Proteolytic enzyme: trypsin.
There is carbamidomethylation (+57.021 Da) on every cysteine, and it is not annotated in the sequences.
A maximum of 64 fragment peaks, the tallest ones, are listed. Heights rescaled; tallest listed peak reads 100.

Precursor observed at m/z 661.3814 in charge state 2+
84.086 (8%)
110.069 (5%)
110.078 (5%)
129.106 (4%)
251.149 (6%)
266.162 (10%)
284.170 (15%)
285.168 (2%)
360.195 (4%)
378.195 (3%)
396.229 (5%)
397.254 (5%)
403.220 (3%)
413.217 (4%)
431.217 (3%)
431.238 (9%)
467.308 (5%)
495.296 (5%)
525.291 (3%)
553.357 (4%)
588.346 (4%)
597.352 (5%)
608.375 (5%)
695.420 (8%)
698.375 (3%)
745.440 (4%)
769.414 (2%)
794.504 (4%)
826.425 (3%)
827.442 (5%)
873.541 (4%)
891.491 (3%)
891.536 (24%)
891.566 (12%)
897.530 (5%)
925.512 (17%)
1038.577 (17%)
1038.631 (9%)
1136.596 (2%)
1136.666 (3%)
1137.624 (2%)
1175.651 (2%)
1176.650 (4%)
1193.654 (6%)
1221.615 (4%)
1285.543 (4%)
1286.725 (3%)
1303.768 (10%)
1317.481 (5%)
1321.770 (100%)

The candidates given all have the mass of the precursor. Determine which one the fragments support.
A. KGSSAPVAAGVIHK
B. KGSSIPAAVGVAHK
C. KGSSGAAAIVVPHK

The answer is A. Number of matched b and y ions: 12 for A, 4 for B and 4 for C.

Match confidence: 99%
Ion assignments: y2+ 284.170, y3+ 397.254, y7+ 695.420, y8+ 794.504, y9+ 891.536, y13+ 1193.654, b5+ 431.217, b8+ 698.375, b9+ 769.414, b10+ 826.425, b11+ 925.512, b12+ 1038.577, b13+ 1175.651, y2-H2O+ 266.162, y13-NH3+ 1176.650, b5-H2O+ 413.217, immonium H 110.069